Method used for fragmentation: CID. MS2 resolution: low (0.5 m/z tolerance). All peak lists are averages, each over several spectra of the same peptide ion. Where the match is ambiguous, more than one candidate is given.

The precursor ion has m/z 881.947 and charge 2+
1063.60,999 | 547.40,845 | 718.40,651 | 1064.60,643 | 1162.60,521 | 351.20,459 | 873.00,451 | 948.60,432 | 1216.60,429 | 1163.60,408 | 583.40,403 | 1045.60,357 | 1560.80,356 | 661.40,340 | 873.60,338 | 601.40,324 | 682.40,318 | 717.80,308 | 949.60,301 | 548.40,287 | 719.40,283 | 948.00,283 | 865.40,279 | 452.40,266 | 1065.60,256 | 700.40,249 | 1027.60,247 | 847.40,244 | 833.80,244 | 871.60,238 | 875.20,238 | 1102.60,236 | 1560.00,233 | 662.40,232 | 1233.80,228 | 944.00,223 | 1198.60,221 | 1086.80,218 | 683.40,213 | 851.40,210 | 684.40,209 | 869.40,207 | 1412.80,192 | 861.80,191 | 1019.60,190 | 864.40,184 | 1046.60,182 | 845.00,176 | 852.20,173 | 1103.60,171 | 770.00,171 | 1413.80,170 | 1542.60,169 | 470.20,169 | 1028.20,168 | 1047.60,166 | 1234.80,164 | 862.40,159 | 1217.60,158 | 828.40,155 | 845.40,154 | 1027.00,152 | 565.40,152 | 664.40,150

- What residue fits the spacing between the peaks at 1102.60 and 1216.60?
  Subtraction gives 114.00, which matches the residue mass of asparagine (N) (114.04).

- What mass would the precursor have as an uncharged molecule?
  The calculation (m/z − 1.00728) × 2 returns 1761.879 Da.

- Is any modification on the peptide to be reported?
  No, nothing to report.

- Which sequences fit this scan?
  LSEVTAVDTEGNPVFGK 99%

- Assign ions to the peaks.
  351.20	y3
547.40	y5
548.40	y5 M+1
583.40	b6-H2O
601.40	b6
661.40	y6
682.40	b7-H2O
700.40	b7
717.80	y14²⁺
718.40	y7
719.40	y7 M+1
847.40	y8
873.00	parent-H2O²⁺
948.60	y9
949.60	y9 M+1
1027.60	b10-H2O
1045.60	b10
1046.60	b10 M+1
1063.60	y10
1064.60	y10 M+1
1102.60	b11
1103.60	b11 M+1
1162.60	y11
1163.60	y11 M+1
1198.60	b12-H2O
1216.60	b12
1217.60	b12 M+1
1412.80	b14
1413.80	b14 M+1

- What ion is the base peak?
  m/z 1063.60 is labelled y10, which refers to the last 10 residues (DTEGNPVFGK), charge 1+.

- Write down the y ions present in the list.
  y3, y5, y6, y7, y8, y9, y10, y11 and y14.